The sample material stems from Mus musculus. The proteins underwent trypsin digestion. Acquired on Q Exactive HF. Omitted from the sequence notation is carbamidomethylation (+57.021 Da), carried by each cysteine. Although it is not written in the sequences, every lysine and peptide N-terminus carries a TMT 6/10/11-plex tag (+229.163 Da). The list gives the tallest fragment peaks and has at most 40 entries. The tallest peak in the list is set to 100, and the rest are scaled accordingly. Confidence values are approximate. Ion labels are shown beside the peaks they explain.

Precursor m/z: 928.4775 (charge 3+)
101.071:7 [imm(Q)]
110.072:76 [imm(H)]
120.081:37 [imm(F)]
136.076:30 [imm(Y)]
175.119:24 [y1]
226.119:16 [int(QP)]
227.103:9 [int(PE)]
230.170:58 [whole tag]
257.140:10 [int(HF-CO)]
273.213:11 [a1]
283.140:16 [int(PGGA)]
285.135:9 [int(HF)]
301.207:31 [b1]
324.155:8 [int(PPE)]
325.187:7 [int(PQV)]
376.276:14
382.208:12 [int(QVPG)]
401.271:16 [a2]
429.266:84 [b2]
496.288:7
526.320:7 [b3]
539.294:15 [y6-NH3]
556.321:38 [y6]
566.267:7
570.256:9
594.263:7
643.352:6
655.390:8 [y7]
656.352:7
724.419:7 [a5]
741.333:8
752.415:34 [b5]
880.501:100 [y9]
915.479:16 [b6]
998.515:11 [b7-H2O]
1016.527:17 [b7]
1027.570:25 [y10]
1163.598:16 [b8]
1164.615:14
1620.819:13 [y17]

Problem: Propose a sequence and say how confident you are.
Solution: AQPPEYTFPSGSGAHFPQVPGGAVR
How sure: confident

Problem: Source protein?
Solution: Phosphatidylinositol 4-kinase type 2-alpha (Pi4k2a, Q2TBE6), residues 13 to 37.

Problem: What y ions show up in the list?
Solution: y1, y6, y7, y9, y10 and y17.

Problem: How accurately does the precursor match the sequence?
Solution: The deviation from the calculated m/z of 928.4749 is +2.8 ppm.